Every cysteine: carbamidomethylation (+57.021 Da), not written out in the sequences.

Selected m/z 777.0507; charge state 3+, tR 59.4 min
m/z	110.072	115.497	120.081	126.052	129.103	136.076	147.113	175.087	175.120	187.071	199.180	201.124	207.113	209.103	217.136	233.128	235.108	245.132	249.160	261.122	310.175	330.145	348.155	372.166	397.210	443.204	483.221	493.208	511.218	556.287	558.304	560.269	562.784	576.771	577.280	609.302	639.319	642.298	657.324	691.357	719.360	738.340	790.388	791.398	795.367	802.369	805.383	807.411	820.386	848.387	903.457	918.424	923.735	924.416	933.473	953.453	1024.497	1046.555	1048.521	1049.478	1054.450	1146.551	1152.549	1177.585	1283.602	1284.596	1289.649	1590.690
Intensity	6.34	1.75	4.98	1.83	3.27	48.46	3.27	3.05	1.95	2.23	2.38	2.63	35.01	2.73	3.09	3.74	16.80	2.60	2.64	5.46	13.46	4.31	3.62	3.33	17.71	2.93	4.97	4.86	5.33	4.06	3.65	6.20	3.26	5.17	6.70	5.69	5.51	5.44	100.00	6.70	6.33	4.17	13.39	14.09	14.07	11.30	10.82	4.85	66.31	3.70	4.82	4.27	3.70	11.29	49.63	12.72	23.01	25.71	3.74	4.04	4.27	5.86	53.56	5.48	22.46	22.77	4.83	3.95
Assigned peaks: 147.113 -> y1+ +K, 310.175 -> y2+ +Y, 397.210 -> y3+ +S, 560.269 -> y4+ +Y, 657.324 -> y5+ +P, 820.386 -> y6+ +Y, 933.473 -> y7+ +L, 1046.555 -> y8+ +L, 1177.585 -> y9+ +M, 235.108 -> b2+ +AY, 719.360 -> b6+, 790.388 -> b7+ +A, 953.453 -> b8+ +Y, 1024.497 -> b9+ +A, 1152.549 -> b10+ +Q, 576.771 -> b10++, 1283.602 -> b11+ +M, 642.298 -> b11++, 129.103 -> y1-H2O+, 639.319 -> y5-H2O+, 802.369 -> y6-H2O+, 207.113 -> a2+, 691.357 -> a6+, 201.124 -> LS internal, 209.103 -> HA internal, 217.136 -> ML-CO internal, 233.128 -> YP-CO internal, 245.132 -> ML internal, 261.122 -> YP internal, 330.145 -> PYS-H2O internal, 348.155 -> PYS internal, 372.166 -> SFH internal, 443.204 -> SFHA internal, 511.218 -> YPYS internal, 110.072 -> imm(H), 120.081 -> imm(F), 136.076 -> imm(Y), 1284.596 -> b11+ isotope
Peptide: AYLSFHAYAQMLLYPYSYK (confident)
PTMs: none
Mass error: +0.6 ppm
Intensity explained: 81%
From protein: Carboxypeptidase A6 (CPA6, Q8N4T0)
Residues whose order the peaks leave open: A1-Y2, L3-H6

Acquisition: Sample organism: Homo sapiens. Peptides were produced with trypsin as the protease. Note that fragmentation was by HCD.